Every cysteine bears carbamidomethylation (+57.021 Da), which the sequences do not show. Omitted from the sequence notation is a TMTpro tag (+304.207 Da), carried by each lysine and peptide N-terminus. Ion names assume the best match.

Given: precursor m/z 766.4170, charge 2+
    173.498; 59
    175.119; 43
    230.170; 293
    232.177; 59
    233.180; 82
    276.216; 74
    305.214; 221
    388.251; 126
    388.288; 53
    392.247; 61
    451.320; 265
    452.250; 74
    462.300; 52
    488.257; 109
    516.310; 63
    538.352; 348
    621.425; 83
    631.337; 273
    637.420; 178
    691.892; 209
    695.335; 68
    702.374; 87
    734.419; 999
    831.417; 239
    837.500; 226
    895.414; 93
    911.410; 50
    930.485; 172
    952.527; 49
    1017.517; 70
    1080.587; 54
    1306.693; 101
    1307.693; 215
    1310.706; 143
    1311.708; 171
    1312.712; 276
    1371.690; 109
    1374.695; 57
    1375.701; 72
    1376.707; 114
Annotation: 451.320 [y(1)], 621.425 [y(3)], 392.247 [b(1)], 911.410 [b(6)], 305.214 [tag ion]
First choice: SMEGSDGIK [fair, 70%]

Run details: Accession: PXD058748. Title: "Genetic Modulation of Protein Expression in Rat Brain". Sampled organism(s): Rattus norvegicus. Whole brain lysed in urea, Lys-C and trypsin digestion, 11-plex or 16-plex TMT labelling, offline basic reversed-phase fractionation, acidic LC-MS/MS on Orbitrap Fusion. Recorded for this sample: material: whole brain. Digestion was done with trypsin. Acquired on Orbitrap Fusion with HCD.